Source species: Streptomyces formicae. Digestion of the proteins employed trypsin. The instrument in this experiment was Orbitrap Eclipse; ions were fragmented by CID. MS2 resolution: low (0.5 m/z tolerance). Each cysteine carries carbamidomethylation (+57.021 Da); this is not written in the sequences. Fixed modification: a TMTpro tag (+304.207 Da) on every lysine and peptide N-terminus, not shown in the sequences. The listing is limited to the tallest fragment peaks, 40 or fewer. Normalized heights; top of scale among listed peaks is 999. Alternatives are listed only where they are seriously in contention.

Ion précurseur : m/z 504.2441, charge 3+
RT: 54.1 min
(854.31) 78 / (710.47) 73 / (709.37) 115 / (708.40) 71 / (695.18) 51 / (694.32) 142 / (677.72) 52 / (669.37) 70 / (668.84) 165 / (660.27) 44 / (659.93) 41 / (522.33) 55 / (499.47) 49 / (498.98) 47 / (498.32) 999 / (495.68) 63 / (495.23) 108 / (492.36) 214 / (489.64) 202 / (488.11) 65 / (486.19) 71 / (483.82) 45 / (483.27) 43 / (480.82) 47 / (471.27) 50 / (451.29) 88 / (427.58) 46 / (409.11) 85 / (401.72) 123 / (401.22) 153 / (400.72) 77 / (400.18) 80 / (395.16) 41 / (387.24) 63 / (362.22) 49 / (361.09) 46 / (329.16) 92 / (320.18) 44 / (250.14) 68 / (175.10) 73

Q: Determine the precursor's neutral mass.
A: 1509.710 Da, from (m/z − 1.00728) × 3.

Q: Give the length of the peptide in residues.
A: Number of residues: 10.

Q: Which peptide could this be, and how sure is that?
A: GHGTCWFADR - very high

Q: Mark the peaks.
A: 175.10 y1; 361.09 y3; 694.32 y5; 854.31 y6; 427.58 y6^2+; 362.22 b1; 250.14 b2^2+; 329.16 b4^2+; 409.11 b5^2+; 668.84 b9^2+; 400.18 b5-H2O^2+; 471.27 a2; 498.32 parent-H2O^3+; 695.18 y5 isotope

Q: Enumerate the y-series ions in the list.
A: y1, y3, y5 and y6.

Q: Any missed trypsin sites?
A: No site was missed.

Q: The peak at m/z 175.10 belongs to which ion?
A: Identity of m/z 175.10: y1 - the last residue (R), charge 1+.